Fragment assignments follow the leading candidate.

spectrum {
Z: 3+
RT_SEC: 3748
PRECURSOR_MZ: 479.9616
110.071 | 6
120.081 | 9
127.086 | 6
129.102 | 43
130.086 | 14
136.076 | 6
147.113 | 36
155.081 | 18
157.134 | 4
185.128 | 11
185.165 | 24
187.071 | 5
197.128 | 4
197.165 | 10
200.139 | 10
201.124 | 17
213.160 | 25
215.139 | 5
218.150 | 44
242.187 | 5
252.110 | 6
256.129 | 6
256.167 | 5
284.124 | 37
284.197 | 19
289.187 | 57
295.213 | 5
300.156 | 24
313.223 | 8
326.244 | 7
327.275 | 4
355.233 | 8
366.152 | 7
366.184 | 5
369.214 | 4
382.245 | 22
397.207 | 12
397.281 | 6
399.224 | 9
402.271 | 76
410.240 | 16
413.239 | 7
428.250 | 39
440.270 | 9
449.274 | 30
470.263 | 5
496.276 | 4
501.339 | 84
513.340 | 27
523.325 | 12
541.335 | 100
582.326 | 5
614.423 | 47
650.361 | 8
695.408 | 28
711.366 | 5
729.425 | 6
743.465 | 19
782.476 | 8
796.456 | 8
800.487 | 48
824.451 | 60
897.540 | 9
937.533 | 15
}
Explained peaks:
541.335: b5
501.339: y5
402.271: y4
824.451: b8
289.187: y3
800.487: y8
614.423: y6
218.150: y2
129.102: y1-H2O
428.250: b4
284.124: internal PGE
147.113: y1
449.274: y9^2+
695.408: b7
513.340: a5
213.160: internal IV
300.156: internal LAD
185.165: internal IV-CO
743.465: y7
284.197: internal VLA
155.081: internal PG
201.124: y2-NH3
410.240: b4-H2O
937.533: b9
130.086: y1-NH3
523.325: b5-H2O
397.207: internal ADLP
185.128: internal LA
200.139: y2-H2O
399.224: internal GEIV
897.540: y9
440.270: y9-H2O^2+
313.223: b3
782.476: y8-H2O
796.456: a8
355.233: internal VLAA
413.239: internal LADL
326.244: internal IVL
127.086: internal PG-CO
397.281: internal IVLA
242.187: b2
256.167: internal LAA
295.213: b3-H2O
187.071: internal AD
157.134: internal LA-CO
496.276: internal PGEIV
Best candidate: KLADLPGEIVLAAK
Estimated confidence: almost certain, 99%
Modified residues: none; Formula: C66H116N16O19; Explained intensity: 90%; Backbone bonds with an ion: 12 of 13; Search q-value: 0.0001; From protein: Arginine--tRNA ligase (argS, A0A857DLB7); Residues: 484-497; Precursor neutral mass: 1436.863 Da; Order not fixed by the main ion series: K1-L2

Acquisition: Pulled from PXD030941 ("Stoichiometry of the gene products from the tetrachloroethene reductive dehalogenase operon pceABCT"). The biological source of the sample is Dehalobacter restrictus. Enzyme: trypsin. Precursors were fragmented using HCD; instrument: Orbitrap Exploris 480.